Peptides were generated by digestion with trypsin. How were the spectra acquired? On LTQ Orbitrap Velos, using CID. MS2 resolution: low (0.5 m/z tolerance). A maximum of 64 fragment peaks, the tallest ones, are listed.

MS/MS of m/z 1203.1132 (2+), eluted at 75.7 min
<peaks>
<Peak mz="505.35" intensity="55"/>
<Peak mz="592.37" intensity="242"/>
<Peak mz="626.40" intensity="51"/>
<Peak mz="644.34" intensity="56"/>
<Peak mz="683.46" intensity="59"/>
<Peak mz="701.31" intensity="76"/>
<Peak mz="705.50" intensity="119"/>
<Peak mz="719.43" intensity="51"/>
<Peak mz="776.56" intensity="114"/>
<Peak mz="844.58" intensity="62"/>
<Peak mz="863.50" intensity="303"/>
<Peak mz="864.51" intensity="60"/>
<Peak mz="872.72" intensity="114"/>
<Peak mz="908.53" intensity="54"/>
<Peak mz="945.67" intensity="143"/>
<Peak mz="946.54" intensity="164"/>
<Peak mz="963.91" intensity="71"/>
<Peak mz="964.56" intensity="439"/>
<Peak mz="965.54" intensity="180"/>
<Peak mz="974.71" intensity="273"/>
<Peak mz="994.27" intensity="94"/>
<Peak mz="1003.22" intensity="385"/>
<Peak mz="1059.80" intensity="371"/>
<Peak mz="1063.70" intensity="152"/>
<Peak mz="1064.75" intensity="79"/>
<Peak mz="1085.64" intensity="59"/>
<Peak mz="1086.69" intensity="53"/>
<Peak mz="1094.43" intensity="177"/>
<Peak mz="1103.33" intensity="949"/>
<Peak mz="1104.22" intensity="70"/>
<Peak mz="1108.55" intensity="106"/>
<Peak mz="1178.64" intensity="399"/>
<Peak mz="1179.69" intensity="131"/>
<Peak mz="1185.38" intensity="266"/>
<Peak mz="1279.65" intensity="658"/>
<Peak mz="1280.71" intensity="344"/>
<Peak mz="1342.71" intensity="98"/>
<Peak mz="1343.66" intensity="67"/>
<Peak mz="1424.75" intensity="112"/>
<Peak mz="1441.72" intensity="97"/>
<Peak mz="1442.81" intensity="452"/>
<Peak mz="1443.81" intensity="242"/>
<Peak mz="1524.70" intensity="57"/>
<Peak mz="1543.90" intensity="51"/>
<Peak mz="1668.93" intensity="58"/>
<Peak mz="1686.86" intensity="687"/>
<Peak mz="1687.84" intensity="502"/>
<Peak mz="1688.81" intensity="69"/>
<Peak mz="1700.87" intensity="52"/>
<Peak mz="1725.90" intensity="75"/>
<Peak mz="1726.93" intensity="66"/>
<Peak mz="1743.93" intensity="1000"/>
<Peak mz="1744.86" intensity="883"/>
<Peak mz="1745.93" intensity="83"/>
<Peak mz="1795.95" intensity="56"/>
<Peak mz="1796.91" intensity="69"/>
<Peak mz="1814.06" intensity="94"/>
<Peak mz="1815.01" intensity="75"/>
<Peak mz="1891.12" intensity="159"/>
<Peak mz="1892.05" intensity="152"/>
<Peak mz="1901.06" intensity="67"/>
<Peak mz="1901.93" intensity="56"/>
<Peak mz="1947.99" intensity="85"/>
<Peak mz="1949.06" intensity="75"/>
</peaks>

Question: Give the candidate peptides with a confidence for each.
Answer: SISLGGFGPFYTDVTSALSSLGTK (confidence 0.99)

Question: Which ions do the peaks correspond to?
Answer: y5+ 505.35; y6+ 592.37; y7+ 705.50; y8+ 776.56; y9+ 863.50; y10+ 964.56; y11+ 1063.70; y12+ 1178.64; y13+ 1279.65; y14+ 1442.81; y16+ 1686.86; y17+ 1743.93; y17++ 872.72; y18+ 1891.12; y19+ 1947.99; y19++ 974.71; y20++ 1003.22; y21++ 1059.80; y22++ 1103.33; b8+ 719.43; b13+ 1342.71; b14+ 1441.72; b17+ 1700.87; b18+ 1814.06; b19+ 1901.06; y14-H2O+ 1424.75; y16-H2O+ 1668.93; y17-H2O+ 1725.90; y20-H2O++ 994.27; b7-H2O+ 644.34; b8-H2O+ 701.31; b11-H2O+ 1108.55; b15-H2O+ 1524.70; b18-H2O+ 1795.95; b18-NH3+ 1796.91; y9+ M+1 864.51; y10+ M+1 965.54; y11+ M+1 1064.75; y12+ M+1 1179.69; y13+ M+1 1280.71; b13+ M+1 1343.66; y14+ M+1 1443.81; y16+ M+1 1687.84; y17+ M+1 1744.86; b18+ M+1 1815.01; y18+ M+1 1892.05; b19+ M+1 1901.93; y19+ M+1 1949.06

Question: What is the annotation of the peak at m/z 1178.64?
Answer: You are looking at y12+ at m/z 1178.64, which corresponds to the last 12 residues (DVTSALSSLGTK), charge 1+.

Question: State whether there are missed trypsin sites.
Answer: None.